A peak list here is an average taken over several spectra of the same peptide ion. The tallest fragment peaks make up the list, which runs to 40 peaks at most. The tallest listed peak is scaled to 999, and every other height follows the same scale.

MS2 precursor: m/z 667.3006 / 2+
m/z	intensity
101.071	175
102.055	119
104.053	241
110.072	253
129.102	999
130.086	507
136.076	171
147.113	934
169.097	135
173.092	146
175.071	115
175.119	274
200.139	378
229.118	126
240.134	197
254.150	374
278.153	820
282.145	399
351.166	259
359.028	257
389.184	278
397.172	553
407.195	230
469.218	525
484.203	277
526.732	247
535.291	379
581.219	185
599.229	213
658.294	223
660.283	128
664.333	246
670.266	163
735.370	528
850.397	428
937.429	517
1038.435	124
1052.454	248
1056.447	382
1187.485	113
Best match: Q(pyro)GLDSDAEKEMK
Est. probability: 0.99
Lower-ranked matches: -
Chemical formula: C54H88N14O23S
Intensity explained: 81%
Bonds covered: 9 of 11
Stretches of unproven order: Q1-L3
Fragment matches:
102.06: Imm-E
104.05: Imm-M
129.10: y1-H2O
130.09: y1-NH3
147.11: y1
229.12: internal LD
254.15: a3
278.15: y2
282.15: b3
389.18: y3-H2O
397.17: b4
407.20: y3
469.22: y8++
484.20: b5
526.73: y9++
535.29: y4
581.22: b6-H2O
599.23: b6
658.29: p-H2O++
664.33: y5
670.27: b7
735.37: y6
850.40: y7
937.43: y8
1038.44: b10-H2O
1052.45: y9
1056.45: b10
1187.49: b11

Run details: organism=Escherichia coli. The method of fragmentation was HCD.